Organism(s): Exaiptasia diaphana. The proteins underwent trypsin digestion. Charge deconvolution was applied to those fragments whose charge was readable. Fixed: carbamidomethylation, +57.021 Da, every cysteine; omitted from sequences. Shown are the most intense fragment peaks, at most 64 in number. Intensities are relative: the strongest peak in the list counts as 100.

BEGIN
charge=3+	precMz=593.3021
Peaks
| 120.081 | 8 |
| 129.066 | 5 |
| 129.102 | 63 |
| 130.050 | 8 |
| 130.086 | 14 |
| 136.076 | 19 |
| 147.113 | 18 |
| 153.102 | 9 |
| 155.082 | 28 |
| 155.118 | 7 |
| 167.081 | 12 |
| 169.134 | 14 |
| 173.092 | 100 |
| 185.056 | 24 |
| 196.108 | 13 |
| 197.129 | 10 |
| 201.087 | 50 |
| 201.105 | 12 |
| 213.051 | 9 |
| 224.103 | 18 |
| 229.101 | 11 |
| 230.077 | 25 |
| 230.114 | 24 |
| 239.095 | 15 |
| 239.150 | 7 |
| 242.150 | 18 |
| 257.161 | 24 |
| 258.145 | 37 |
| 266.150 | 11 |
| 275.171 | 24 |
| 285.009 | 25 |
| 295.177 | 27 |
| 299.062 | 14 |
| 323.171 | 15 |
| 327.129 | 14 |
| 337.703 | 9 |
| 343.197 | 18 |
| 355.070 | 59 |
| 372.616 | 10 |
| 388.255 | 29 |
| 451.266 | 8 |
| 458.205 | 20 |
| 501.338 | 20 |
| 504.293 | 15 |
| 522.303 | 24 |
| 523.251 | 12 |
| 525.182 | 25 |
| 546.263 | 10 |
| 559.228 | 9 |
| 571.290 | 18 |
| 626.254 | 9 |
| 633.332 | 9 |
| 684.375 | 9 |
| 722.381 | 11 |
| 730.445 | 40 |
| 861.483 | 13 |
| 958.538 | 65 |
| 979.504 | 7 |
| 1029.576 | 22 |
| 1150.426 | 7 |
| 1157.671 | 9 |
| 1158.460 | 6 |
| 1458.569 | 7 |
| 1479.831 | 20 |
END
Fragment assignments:
- 147.113: y1 +K
- 275.171: y2 +Q
- 388.255: y3 +I
- 501.338: y4 +I
- 730.445: y6 +TQ
- 861.483: y7 +M
- 958.538: y8 +P
- 1029.576: y9 +A
- 1157.671: y10 +K
- 201.087: b2 +AE
- 129.102: y1-H2O
- 130.086: y1-NH3
- 257.161: y2-H2O
- 258.145: y2-NH3
- 1479.831: y14-H3PO4
- 327.129: b4-H3PO4
- 523.251: b6-H3PO4
- 722.381: b8-H3PO4
- 173.092: a2
- 230.114: a3
- 169.134: int PV-CO
- 197.129: int PV
- 201.105: int PM-CO
- 229.101: int PM
- 242.150: int QI
- 343.197: int TQI
- 458.205: int PMTQ
- 571.290: int PMTQI
- 684.375: int PMTQII
Best hit: AEGS[+79.9663]PVKAPMTQIIQK, confident
Formula: C74H129N20O26PS
Monoisotopic mass: 1776.8845 Da
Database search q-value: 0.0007
Precursor neutral mass: 1776.884 Da
Stretches of unproven order: A1-E2, G3-V6, T11-Q12